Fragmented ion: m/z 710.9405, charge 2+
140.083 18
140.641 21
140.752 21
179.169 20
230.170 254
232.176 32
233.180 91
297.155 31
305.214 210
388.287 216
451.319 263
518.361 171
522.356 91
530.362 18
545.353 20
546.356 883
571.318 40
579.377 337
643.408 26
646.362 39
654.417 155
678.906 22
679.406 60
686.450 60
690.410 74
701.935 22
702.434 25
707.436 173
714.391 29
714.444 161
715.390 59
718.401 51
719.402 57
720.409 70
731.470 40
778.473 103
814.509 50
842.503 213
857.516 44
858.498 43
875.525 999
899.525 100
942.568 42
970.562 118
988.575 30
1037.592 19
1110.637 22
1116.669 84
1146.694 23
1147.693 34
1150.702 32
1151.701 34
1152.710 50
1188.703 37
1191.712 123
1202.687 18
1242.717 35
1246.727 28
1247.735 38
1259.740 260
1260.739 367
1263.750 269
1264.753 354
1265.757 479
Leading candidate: [Acetyl]-AK[TMTpro]PAQGAK[TMTpro]
Assignment confidence: almost certain
Not ruled out: nothing close
Modifications: acetylation on the N-terminus, a TMTpro tag on K2 and a TMTpro tag on K8; Elemental formula: C51[13C]14H111N13[15N]4O17; Monoisotopic mass: 1419.8695 Da; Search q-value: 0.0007; Protein match: Annexin A6 (ANXA6, P08133); Residues: 2-9; Taxon: Homo sapiens; Neutral mass: 1419.866 Da
Peak identities:
297.16,internal-PAQ
305.21,whole tag
451.32,y1
518.36,a2
522.36,y2
530.36,internal-K[TMTpro]P
546.36,b2
579.38,y3
643.41,b3
654.42,y7++
686.45,a4
690.41,y4-NH3
701.94,precursor-H2O++
702.43,precursor-H2O++ isotope
707.44,y4
714.44,b4
778.47,y5
814.51,a5
842.50,b5
858.50,y6-NH3
875.53,y6
899.53,b6
942.57,a7
970.56,b7

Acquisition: The sample material stems from Homo sapiens. Protein digestion was performed with trypsin. MS/MS on Orbitrap Exploris 480, fragmentation by HCD.